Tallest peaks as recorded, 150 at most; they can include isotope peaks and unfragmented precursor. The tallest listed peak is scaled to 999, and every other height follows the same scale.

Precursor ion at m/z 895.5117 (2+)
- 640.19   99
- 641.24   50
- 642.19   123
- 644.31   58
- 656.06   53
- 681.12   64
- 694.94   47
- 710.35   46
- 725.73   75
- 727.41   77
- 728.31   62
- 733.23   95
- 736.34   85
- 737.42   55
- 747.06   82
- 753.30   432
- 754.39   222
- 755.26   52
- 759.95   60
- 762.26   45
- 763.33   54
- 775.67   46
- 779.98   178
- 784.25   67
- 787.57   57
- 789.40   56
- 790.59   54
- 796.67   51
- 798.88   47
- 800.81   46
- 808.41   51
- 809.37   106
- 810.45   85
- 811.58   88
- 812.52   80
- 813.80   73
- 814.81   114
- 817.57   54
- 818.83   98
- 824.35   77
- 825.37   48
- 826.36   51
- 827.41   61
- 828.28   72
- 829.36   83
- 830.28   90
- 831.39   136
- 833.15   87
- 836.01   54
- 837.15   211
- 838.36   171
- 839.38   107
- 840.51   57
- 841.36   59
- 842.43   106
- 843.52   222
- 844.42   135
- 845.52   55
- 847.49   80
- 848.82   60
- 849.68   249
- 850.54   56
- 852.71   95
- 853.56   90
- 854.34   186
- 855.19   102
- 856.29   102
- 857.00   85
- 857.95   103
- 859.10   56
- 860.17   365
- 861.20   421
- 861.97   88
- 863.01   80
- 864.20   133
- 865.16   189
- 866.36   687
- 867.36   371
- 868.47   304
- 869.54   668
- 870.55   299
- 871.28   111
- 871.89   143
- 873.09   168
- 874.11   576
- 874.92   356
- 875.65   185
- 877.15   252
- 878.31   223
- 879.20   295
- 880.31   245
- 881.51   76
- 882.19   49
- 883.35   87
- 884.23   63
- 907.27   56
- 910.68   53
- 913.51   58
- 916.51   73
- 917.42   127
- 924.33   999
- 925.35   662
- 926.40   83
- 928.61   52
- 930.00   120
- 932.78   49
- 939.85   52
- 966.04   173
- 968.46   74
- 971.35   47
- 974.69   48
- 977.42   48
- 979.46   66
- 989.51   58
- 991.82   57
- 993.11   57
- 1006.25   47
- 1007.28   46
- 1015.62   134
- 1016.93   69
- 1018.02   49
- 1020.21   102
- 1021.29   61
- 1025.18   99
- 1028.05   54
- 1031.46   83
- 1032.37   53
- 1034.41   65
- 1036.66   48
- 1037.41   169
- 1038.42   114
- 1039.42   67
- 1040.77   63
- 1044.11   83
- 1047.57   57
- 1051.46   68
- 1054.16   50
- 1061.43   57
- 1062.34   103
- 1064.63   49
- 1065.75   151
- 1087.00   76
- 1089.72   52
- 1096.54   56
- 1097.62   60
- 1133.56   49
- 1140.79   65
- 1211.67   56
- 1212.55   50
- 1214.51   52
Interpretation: (cam)-VGLLEALLPGQPEAVAR
Est. probability: 25%
Measured neutral mass: 1789.009 Da
Assignments: 642.19 y(6) | 827.41 y(8) | 924.33 y(9) | 1037.41 y(10) | 640.19 b(6) | 753.30 b(7) | 866.36 b(8) | 641.24 b(6) iso1 | 754.39 b(7) iso1 | 867.36 b(8) iso1 | 925.35 y(9) iso1 | 1038.42 y(10) iso1

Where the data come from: Recorded for this sample: material: liver. Protease for the digest: trypsin. The technique used to fragment the peptides was CID. The fragment scans are low resolution (about ±0.5 m/z).